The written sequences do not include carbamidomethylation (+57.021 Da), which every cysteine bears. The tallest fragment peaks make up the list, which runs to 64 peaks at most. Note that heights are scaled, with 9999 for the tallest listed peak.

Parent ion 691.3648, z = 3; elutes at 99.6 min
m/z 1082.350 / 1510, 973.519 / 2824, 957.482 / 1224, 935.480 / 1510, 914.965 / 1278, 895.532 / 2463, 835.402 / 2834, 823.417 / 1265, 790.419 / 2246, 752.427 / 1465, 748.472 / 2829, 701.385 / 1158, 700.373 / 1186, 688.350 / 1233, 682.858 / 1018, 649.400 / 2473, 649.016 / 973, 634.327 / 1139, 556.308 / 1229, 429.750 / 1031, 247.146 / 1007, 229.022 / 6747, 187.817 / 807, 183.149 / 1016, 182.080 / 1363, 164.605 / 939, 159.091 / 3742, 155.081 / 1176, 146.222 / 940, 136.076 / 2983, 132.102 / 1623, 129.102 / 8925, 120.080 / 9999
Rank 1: KVYEGGSNVDQFVTRFLL (90%)
Modifications: none; Calculated mass: 2071.0738 Da; Explained intensity: 36%; Cleavages seen: 6 of 17; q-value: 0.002; Protein's organism: Homo sapiens; Neutral mass: 2071.073 Da; Order taken from the database: K1-G6, S7-N8, V9-Q11, T14-L17
Labelled peaks:
132.102: y1+
649.400: y5+
748.472: y6+
895.532: y7+
634.327: b6+
835.402: b8+
120.080: imm F
136.076: imm Y

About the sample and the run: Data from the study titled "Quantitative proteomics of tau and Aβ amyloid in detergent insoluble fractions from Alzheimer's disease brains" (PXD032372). The analysed material came from Homo sapiens. Proteolysis: Lys-N. Instrument: Orbitrap Eclipse (fragmentation by HCD).